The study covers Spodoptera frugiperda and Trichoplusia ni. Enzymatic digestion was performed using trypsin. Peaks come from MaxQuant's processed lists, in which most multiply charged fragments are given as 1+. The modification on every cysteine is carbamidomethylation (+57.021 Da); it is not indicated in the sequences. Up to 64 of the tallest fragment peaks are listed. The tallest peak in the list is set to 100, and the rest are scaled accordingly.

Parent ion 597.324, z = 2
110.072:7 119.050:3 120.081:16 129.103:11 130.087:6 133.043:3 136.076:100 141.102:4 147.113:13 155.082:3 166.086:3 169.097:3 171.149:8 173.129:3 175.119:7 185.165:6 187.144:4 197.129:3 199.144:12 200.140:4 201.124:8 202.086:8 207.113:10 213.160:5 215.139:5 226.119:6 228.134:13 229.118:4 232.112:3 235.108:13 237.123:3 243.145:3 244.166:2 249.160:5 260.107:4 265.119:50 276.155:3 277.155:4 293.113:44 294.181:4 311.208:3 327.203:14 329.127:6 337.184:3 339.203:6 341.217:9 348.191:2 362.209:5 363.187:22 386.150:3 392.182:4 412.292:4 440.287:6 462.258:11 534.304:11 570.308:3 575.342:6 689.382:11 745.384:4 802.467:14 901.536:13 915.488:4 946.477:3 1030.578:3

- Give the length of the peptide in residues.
  10 amino acid residues.

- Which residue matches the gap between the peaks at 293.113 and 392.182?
  The spacing of 99.069 matches valine (V), whose residue mass is 99.068.

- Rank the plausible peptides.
  1. YEVLNLVSEK (confidence 0.99)

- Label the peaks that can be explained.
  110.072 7 n/a
119.050 3 n/a
120.081 16 n/a
129.103 11 y1-H2O+
130.087 6 y1-NH3+
133.043 3 n/a
136.076 100 imm Y
141.102 4 n/a
147.113 13 y1+
155.082 3 n/a
166.086 3 n/a
169.097 3 n/a
171.149 8 n/a
173.129 3 n/a
175.119 7 n/a
185.165 6 int(VL-CO)
187.144 4 n/a
197.129 3 n/a
199.144 12 n/a
200.140 4 int(LN-CO)
201.124 8 int(EV-CO)
202.086 8 n/a
207.113 10 n/a
213.160 5 int(VL)
215.139 5 n/a
226.119 6 n/a
228.134 13 int(LN)
229.118 4 int(EV)
232.112 3 n/a
235.108 13 n/a
237.123 3 n/a
243.145 3 n/a
244.166 2 n/a
249.160 5 n/a
260.107 4 n/a
265.119 50 a2+
276.155 3 y2+
277.155 4 n/a
293.113 44 b2+
294.181 4 n/a
311.208 3 n/a
327.203 14 int(VLN)
329.127 6 n/a
337.184 3 n/a
339.203 6 n/a
341.217 9 int(LNL)
348.191 2 n/a
362.209 5 n/a
363.187 22 y3+
386.150 3 n/a
392.182 4 b3+
412.292 4 n/a
440.287 6 int(VLNL)
462.258 11 y4+
534.304 11 n/a
570.308 3 n/a
575.342 6 y5+
689.382 11 y6+
745.384 4 n/a
802.467 14 y7+
901.536 13 y8+
915.488 4 n/a
946.477 3 n/a
1030.578 3 y9+

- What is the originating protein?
  5'-AMP-activated protein kinase subunit gamma-2 (LOC118273256, A0A9R0DSN4, Spodoptera frugiperda), residues 488 to 497 (other genes whose proteins hold it: 1).